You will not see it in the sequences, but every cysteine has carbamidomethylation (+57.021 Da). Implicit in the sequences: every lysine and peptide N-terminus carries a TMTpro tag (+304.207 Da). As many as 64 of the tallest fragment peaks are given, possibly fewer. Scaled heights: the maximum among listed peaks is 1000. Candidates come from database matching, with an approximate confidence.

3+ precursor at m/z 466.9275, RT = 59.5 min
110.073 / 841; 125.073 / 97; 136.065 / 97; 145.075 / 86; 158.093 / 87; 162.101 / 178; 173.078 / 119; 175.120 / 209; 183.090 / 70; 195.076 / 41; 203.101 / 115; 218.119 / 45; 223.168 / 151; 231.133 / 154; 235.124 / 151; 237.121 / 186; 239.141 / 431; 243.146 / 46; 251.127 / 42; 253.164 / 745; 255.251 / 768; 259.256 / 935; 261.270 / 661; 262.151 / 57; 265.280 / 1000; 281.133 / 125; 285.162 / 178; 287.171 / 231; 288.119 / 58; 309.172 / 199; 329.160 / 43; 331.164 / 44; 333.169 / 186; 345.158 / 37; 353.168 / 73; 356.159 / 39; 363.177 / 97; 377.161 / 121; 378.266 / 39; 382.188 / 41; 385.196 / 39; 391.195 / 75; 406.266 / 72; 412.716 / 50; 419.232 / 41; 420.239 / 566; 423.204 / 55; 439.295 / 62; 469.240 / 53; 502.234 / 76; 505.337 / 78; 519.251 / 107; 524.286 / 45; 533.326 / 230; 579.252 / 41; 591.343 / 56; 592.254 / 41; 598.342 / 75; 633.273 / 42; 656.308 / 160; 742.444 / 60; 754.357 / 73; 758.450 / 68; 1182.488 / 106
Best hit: DLLPHQESR
Match confidence: secure
PTMs: only the fixed ones
Chemical formula: C54[13C]7H100N16[15N]2O19
Error: +1.4 ppm
Share of listed intensity explained: 24%
Species: Cricetulus griseus
Measured neutral mass: 1397.761 Da
Order taken from the database: L3-P4
Interpreted peaks:
110.073: H immonium
158.093: y1-NH3
175.120: y1
251.127: y4-H2O^2+
262.151: y2
363.177: internal PHQ
391.195: y3
420.239: b1
502.234: y4-NH3
505.337: a2
519.251: y4
533.326: b2
579.252: internal PHQES
656.308: y5

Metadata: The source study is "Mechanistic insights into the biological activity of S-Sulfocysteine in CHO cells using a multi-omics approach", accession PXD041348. This one is from Cricetulus griseus. Sample conditions: run type: fraction series; strain: CHO-K1 GS; material: cells; extract: tryptic peptides, high pH reversed-phase fraction; fraction: fraction 2. The peptides come from proteins digested with trypsin. The measurements were made on timsTOF Pro.